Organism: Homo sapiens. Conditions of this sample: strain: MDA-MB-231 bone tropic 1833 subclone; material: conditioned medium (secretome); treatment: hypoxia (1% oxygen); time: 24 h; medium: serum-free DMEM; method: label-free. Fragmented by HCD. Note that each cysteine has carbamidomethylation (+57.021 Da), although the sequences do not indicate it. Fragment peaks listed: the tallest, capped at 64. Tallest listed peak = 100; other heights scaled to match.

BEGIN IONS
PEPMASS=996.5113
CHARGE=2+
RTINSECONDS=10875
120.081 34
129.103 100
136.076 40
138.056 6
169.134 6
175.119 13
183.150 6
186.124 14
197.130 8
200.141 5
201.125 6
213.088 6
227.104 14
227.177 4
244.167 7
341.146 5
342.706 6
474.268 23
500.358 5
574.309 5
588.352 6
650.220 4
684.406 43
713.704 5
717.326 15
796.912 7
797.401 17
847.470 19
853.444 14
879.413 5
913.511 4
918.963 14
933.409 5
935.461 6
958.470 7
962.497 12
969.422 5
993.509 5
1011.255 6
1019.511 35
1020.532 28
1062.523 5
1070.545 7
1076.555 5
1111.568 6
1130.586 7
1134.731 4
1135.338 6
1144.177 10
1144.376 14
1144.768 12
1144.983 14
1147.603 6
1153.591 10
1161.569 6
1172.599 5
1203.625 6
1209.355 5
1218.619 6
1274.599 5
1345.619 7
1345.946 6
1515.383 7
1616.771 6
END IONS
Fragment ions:
m/z 175.119: y1
m/z 474.268: y4
m/z 684.406: y6
m/z 847.470: y7
m/z 962.497: y8
m/z 1019.511: y9
m/z 574.309: y10++
m/z 853.444: y16++
m/z 918.963: y17++
m/z 1130.586: y10-NH3
m/z 136.076: immonium Y
Likeliest peptide: (ac)-IMLSGETAKGDYPLEAVR
Reliability: 99%
Mods: acetylation on the N-terminus
Elemental formula: C87H142N22O29S
Theoretical neutral mass: 1991.0034 Da
Precursor error: +2.3 ppm
Explained intensity: 30%
Cleavages seen: 9 of 17
Source protein: Pyruvate kinase PKM (PKM, P14618)
Organism: Homo sapiens
Order not fixed by the main ion series: L3-A8, P13-L14, E15-V17